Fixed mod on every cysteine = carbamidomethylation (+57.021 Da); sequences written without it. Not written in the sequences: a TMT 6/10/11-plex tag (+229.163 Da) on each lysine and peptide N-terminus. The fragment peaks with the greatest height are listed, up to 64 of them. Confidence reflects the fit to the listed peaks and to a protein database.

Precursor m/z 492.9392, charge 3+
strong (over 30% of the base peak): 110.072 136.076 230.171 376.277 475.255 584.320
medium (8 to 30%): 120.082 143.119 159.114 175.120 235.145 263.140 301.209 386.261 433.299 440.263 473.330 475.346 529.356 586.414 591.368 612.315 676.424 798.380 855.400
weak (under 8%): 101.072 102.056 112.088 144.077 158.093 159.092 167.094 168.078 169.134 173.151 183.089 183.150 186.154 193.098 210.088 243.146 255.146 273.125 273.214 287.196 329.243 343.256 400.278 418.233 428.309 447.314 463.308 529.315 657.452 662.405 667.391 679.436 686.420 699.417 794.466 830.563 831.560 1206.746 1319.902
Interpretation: GMGHADGFVK (99%)
Mods: only the fixed ones | Chemical formula: C60[13C]8H107N15[15N]2O17S | Error: -0.2 ppm | Protein's organism: Cupriavidus necator | Order not fixed by the main ion series: none
Assigned peaks: 110.072 = immonium H, 230.171 = intact tag, 376.277 = y1, 584.320 = a4, 475.255 = b3, 612.315 = b4, 120.082 = immonium F, 798.380 = b6, 475.346 = y2, 855.400 = b7, 662.405 = y4-NH3, 679.436 = y4, 418.233 = b2, 794.466 = y5, 287.196 = b1

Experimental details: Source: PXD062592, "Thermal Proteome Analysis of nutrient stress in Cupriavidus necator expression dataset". Sample: Cupriavidus necator H16. Recorded for this sample: strain: H16; material: cells. enzyme=trypsin. What were the spectra measured on? Q Exactive. Fragment m/z values are singly charged equivalents where a charge could be assigned, and as recorded otherwise.